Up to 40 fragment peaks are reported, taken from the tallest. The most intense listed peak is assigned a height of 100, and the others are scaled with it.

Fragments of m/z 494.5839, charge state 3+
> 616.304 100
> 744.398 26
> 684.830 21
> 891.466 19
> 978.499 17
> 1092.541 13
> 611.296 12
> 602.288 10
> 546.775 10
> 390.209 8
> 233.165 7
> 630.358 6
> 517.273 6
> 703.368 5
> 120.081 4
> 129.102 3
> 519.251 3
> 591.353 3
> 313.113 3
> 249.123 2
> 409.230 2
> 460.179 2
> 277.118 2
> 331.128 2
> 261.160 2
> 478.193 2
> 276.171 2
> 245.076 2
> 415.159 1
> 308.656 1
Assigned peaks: y5 519.25, y6 +P 616.30, y6^2 308.66, y7 +K 744.40, y8 +F 891.47, y9 +S 978.50, y11^2 +EN 611.30, y12^2 +F 684.83, b2 +IF 261.16, b9 1092.54, b9^2 546.78, b11-NH3^2 602.29, a2 233.17, internal FE-CO 249.12, internal FK 276.17, internal FE 277.12, internal FENS 478.19, immonium F 120.08
Peptide: IFENSFKPEAGSR
Est. probability: 0.99
Mods: none
Calculated mass: 1480.7310 Da
Mass error: -0.8 ppm
Matched intensity: 86%
Bonds covered: 8 of 12
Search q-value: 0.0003
Protein's organism: Homo sapiens
Neutral mass: 1480.730 Da
Residues the ladder does not order: E3-N4, A10-R13

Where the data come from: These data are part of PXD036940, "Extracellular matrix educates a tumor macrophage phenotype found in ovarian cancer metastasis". Sample source (organism): Homo sapiens. The sample: clinical group: ovarian cancer metastasis; extract: ECM enrichment, urea solubilization, trypsin digest. The digest was prepared with trypsin. Instrument = Q Exactive.